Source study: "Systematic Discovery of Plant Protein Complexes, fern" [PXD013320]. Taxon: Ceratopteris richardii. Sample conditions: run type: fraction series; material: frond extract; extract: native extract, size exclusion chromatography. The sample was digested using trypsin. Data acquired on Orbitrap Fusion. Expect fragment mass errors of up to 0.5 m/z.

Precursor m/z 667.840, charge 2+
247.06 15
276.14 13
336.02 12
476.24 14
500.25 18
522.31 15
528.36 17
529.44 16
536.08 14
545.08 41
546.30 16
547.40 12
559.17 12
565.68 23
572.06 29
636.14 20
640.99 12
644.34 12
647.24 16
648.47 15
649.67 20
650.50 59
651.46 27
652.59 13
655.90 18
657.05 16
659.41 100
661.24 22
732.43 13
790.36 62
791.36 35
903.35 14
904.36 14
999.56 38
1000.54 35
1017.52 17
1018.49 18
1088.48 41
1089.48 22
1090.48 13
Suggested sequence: FVANLENAAETR - 99%
Bonds covered: 7 of 11
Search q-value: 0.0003
Residues whose order the peaks leave open: F1-V2, N7-A8, A9-E10, T11-R12
Ions assigned:
| m/z | ion |
|---|---|
| 276.14 | y2 |
| 476.24 | y4 |
| 661.24 | y6 |
| 790.36 | y7 |
| 903.35 | y8 |
| 1017.52 | y9 |
| 1088.48 | y10 |
| 247.06 | b2 |
| 528.36 | b5-NH3 |
| 545.08 | y10^2 or b5 |
| 791.36 | y7+i |
| 1089.48 | y10+i |